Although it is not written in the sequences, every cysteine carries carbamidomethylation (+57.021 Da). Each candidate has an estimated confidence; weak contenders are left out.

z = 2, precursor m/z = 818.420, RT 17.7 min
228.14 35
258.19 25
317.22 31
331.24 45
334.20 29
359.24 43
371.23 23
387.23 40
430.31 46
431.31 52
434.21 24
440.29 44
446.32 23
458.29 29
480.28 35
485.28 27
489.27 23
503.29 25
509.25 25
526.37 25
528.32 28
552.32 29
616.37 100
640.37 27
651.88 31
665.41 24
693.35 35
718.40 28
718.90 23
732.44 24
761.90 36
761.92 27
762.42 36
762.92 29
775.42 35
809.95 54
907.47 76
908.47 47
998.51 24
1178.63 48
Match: ISTGVSAIDTMNSIAR
Conf.: 90%
Not ruled out: n/a
Chemical formula: C67H118N20O25S
Calculated mass: 1634.8298 Da
Matched intensity: 47%
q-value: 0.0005
Protein: V-type proton ATPase subunit B (VMA2, P16140)
Protein positions: 151-166
Precursor neutral mass: 1634.825 Da
Assignments:
228.14,y2-H2O
331.24,a4
359.24,y3 or b4
430.31,a5
440.29,b5-H2O
446.32,y4
458.29,b5
528.32,b6-NH3
616.37,b7
718.40,y14^2
761.90,y15^2
775.42,y7-NH3
907.47,y8
908.47,y8 M+1
1178.63,y11

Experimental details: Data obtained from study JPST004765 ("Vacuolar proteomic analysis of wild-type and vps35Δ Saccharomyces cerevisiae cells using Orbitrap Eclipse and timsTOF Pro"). Organism of origin: Saccharomyces cerevisiae. The sample: strain: BY4741; material: isolated vacuoles; genotype: vps35 deletion; time: stationary phase. Enzymatic digestion was performed using trypsin. Fragment tolerance: 0.5 m/z.